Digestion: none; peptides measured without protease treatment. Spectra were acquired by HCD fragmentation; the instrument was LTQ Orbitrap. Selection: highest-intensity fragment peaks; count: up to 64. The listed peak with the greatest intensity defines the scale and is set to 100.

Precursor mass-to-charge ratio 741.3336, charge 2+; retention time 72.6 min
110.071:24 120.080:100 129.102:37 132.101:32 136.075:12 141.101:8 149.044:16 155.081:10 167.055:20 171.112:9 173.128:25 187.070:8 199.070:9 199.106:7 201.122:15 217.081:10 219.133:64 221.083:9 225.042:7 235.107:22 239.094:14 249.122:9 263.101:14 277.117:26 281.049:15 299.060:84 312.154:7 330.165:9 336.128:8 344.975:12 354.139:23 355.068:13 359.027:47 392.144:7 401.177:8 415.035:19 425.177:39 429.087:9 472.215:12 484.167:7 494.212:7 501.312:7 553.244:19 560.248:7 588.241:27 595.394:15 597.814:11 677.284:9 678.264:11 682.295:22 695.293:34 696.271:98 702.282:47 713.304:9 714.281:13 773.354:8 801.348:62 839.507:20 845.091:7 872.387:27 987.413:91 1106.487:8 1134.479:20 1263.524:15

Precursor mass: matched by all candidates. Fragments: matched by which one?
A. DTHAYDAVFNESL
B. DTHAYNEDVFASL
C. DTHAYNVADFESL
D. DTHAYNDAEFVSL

Candidate C. Compare the matched b and y ions: 8 for A, 8 for B, 14 for C and 8 for D.

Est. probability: 0.99
Ion assignments: imm. F = 120.080 | b9 = 987.413 | y2 = 219.133 | b7 = 801.348 | b6 = 702.282 | b4 = 425.177 | y1 = 132.101 | b8 = 872.387 | b5 = 588.241 | FE internal = 277.117 | imm. H = 110.071 | b3 = 354.139 | AY internal = 235.107 | b10 = 1134.479 | b11 = 1263.524 | y2-H2O = 201.122 | DF internal = 263.101 | imm. Y = 136.075 | b2 = 217.081 | VA internal = 171.112 | FE-CO internal = 249.122 | b2-H2O = 199.070 | y3-H2O = 330.165 | a7 = 773.354 | a10 = 1106.487 | AD internal = 187.070 | b7++ = 401.177 | b3-H2O = 336.128 | DFE internal = 392.144 | b9++ = 494.212 | a5 = 560.248